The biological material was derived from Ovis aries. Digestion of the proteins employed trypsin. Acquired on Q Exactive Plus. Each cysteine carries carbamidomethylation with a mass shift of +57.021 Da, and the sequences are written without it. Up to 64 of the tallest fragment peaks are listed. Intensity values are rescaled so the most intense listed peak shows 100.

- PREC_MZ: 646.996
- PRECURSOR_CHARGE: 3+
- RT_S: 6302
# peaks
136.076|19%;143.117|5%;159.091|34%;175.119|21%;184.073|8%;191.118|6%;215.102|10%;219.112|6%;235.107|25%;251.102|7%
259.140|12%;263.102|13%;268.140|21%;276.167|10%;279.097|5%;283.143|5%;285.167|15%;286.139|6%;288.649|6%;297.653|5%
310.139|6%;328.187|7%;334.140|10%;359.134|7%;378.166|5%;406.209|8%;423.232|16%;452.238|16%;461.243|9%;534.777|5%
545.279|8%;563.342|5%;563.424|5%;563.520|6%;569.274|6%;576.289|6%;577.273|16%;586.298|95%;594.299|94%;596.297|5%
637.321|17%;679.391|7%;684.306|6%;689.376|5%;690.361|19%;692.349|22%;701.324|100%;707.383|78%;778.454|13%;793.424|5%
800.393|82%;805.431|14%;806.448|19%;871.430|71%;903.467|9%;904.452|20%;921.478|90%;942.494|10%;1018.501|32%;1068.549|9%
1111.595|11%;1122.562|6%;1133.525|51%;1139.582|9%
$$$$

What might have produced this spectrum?
QRPPDLVDFAVDYFTR (99%)

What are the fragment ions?
175.119 y1, 276.167 y2, 423.232 y3, 586.298 y4, 701.324 y5, 800.393 y6, 871.430 y7, 1018.501 y8, 1133.525 y9, 285.167 b2, 594.299 b5, 297.653 b5++, 707.383 b6, 806.448 b7, 921.478 b8, 461.243 b8++, 1068.549 b9, 534.777 b9++, 1139.582 b10, 259.140 y2-NH3, 406.209 y3-NH3, 569.274 y4-NH3, 268.140 b2-NH3, 576.289 b5-H2O, 577.273 b5-NH3, 288.649 b5-H2O++, 689.376 b6-H2O, 690.361 b6-NH3, 903.467 b8-H2O, 904.452 b8-NH3, 452.238 b8-H2O++, 1122.562 b10-NH3, 679.391 a6, 778.454 a7, 1111.595 a10, 191.118 internal FA-CO, 215.102 internal VD, 219.112 internal FA, 235.107 internal DF-CO, 251.102 internal DY-CO, 263.102 internal DF, 279.097 internal DY, 286.139 internal AVD, 310.139 internal PPD, 328.187 internal DLV, 334.140 internal DFA, 378.166 internal VDY, 637.321 internal PPDLVD, 136.076 imm. Y

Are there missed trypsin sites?
None were missed.